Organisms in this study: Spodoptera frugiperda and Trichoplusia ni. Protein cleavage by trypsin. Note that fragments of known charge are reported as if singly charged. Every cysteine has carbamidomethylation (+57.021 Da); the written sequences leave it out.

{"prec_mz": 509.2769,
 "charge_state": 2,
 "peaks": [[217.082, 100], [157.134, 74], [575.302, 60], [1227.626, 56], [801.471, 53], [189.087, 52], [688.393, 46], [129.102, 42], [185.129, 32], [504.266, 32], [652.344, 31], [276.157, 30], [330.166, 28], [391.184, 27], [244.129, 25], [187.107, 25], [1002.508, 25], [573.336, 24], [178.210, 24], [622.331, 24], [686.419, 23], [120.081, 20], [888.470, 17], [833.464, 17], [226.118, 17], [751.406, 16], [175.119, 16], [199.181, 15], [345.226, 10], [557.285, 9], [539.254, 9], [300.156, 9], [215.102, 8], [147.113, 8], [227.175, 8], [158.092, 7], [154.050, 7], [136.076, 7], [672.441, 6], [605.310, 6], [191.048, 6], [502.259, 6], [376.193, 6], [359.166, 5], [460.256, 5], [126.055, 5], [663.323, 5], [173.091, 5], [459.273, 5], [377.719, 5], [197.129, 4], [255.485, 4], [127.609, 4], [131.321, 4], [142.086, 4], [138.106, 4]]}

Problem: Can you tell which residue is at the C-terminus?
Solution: E, glutamate.

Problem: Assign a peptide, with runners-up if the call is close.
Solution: SELLALDKE
Probability correct: 99%

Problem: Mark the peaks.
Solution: a2 at 189.087, b2 at 217.082, y2 at 276.157, int ALD at 300.156, b3 at 330.166, y3 at 391.184, y4 at 504.266, y5 at 575.302, y6 at 688.393, y7 at 801.471

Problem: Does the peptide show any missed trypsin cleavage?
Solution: No cut occurred after K8, so the count is 1.

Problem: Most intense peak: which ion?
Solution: The peak at m/z 217.082 is assigned to b2, which represents the first 2 residues (SE), charge 1+.

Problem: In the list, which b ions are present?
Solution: b2 and b3.